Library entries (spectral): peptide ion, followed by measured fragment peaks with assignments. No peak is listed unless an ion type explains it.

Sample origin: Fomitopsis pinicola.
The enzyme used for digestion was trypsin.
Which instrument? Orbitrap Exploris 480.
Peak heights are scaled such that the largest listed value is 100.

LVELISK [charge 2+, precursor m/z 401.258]
129.102 63 y1-H2O
130.087 13 y1-NH3
147.112 23 y1
185.164 100 a2
213.160 21 b2
234.144 64 y2
342.204 23 b3
347.223 21 y3
589.358 39 y5
688.431 15 y6
Certainty: confident, 98%

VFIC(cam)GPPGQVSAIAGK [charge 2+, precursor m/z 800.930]
120.081 33 F immonium
129.102 11 y1-H2O
133.044 11 C(cam) immonium
147.113 11 y1
204.134 17 y2
218.059 10 internal-C(cam)G
219.150 55 a2
247.144 100 b2
274.122 12 internal-IC(cam)
275.169 28 y3
315.112 8 internal-C(cam)GP
360.230 20 b3
512.793 59 y11++
541.307 10 y12++
546.324 18 y6
645.386 10 y7
830.468 12 y9
927.531 41 y10
1024.576 72 y11
1081.599 69 y12
1241.624 33 y13
1354.731 10 y14
Certainty: confident, 99%